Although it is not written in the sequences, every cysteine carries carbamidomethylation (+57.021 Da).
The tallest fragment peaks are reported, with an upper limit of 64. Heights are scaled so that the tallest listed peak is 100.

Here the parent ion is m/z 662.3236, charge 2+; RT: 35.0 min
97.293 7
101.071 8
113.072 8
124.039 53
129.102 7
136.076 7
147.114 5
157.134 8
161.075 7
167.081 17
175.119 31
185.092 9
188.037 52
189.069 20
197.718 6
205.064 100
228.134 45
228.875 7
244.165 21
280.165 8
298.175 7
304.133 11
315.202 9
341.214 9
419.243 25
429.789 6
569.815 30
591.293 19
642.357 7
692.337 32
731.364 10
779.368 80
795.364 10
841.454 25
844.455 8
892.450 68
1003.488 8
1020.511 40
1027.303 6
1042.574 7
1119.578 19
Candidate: GM(+15.99)VQLSTGDMLR - 99%
Mods: oxidation on M2
Chemical formula: C53H94N16O19S2
Theoretical neutral mass: 1322.6323 Da
Precursor mass error: +0.3 ppm
Explained intensity: 56%
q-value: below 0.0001
Protein's organism: Caulobacter vibrioides
Order taken from the database: G1-M2, G8-D9, M10-L11
Identified fragments:
101.071	imm. Q
175.119	y1
205.064	b2
228.134	VQ internal
304.133	b3
419.243	y3
591.293	y5
692.337	y6
779.368	y7
892.450	y8
1003.488	y9-NH3
1020.511	y9
1119.578	y10

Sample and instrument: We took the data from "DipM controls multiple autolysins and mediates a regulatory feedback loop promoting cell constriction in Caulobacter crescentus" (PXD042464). Source organism: Caulobacter vibrioides. Experimental condition: strain: NA1000 derivative; material: cells; extract: anti-FLAG co-immunoprecipitation after formaldehyde crosslinking. Protein digestion was performed with trypsin. Fragment spectra were generated by HCD and measured on Q Exactive Plus.